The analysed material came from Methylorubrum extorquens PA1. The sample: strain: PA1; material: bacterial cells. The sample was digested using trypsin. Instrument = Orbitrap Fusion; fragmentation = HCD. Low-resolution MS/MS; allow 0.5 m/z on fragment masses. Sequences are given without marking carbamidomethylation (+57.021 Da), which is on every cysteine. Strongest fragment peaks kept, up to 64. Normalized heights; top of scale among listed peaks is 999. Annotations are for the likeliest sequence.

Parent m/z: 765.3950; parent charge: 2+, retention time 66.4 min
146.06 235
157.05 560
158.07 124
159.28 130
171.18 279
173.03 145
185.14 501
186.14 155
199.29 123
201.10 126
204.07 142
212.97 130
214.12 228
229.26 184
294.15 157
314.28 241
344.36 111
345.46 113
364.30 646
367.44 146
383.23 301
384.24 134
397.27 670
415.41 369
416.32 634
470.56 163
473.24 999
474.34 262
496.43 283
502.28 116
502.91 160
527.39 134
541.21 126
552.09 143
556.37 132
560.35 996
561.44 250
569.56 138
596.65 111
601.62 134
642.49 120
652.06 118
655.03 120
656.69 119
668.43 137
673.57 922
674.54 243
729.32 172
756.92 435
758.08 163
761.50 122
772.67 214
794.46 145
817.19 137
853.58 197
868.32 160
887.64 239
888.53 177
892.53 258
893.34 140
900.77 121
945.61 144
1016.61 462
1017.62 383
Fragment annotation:
| m/z | ion |
|---|---|
| 157.05 | a2 or y1-H2O |
| 185.14 | b2 |
| 314.28 | b3 |
| 397.27 | b4-H2O |
| 415.41 | b4 |
| 416.32 | y4 |
| 473.24 | y5 |
| 474.34 | y5 13C |
| 496.43 | b5-H2O |
| 560.35 | y6 |
| 561.44 | y6 13C |
| 673.57 | y7 |
| 674.54 | y7 13C |
| 772.67 | y8 |
| 887.64 | y9 |
| 1016.61 | y10 |
Peptide: AIETVEDVLSGPSGR 0.99
PTMs: none | Calculated mass: 1528.7733 Da | Precursor mass error: +1.4 ppm | Matched intensity: 49% | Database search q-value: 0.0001 | Neutral mass: 1528.775 Da